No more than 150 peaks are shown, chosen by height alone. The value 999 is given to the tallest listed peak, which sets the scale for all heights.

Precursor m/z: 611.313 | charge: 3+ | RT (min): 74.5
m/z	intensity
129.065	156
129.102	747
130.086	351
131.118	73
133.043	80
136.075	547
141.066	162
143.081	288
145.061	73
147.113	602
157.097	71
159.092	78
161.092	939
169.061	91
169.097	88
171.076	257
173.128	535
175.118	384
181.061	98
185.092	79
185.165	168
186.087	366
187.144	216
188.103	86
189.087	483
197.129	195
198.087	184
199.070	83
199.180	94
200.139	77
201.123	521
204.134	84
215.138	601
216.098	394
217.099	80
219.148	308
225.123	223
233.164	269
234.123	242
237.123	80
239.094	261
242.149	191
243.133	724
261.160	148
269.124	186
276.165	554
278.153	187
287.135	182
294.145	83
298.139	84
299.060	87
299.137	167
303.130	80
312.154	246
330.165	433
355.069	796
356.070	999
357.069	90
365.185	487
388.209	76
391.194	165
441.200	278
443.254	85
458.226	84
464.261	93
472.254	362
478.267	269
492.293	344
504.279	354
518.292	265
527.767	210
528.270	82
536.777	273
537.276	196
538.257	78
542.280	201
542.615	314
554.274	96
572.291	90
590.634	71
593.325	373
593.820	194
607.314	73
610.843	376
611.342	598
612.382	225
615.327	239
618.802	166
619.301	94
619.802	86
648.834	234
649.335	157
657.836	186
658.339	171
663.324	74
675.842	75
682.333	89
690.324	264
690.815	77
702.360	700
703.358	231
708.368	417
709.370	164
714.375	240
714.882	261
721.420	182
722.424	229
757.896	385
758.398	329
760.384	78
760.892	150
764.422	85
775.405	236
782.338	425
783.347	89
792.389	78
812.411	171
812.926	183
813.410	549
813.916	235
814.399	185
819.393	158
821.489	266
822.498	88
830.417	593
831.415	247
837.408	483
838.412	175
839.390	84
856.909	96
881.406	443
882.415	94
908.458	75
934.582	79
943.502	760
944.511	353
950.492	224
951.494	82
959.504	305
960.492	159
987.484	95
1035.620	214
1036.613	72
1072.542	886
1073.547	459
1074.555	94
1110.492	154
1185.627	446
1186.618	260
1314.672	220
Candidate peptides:
  TSQSLEIELQSHLSMK with an M+1 precursor: probable
Elemental formula: C77H131N21O28S; Share of listed intensity explained: 39%; Backbone bonds with an ion: 14 of 15; Order not fixed by the main ion series: T1-S2
Ion assignments: 161.092: a2; 1072.542: y9; 943.502: y8; 129.102: y1-18; 702.360: y6; 147.113: y1; 830.417: y7; 813.410: y14-17^2; 365.185: y3; 189.087: b2; 1073.547: y9 isotope; 1185.627: y10; 330.165: internal SLE; 757.896: y13^2; 472.254: y8^2; 944.511: y8 isotope; 130.086: y1-17; 758.398: y13^2 isotope; 536.777: y9^2; 478.267: y4; 714.882: y12^2 isotope; 171.076: b2-18; 831.415: y7 isotope; 312.154: internal SLE-18; 714.375: y12^2; 615.327: y5; 813.916: y14-17^2 isotope; 648.834: y11-18^2; 703.358: y6 isotope; 1314.672: y11; 527.767: y9-18^2; 537.276: y9^2 isotope; 278.153: y2; 657.836: y11^2; 812.926: y14-18^2; 658.339: y11^2 isotope; 812.411: y7-18; 299.137: b3-18; 649.335: y11-18^2 isotope; 1074.555: y9 2nd isotope; 458.226: internal QSLE; 528.270: y9-18^2 isotope; 303.130: internal SQS

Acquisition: Sample organism: Homo sapiens. The sample: material: colon mucosal biopsy (sigmoid colon); clinical group: healthy; treatment: snap frozen; time: 0 min before stabilization; method: label-free nanoLC-MS/MS, Q Exactive Plus, positive HCD. The protein sample was treated with trypsin for digestion. Fragmentation used: HCD.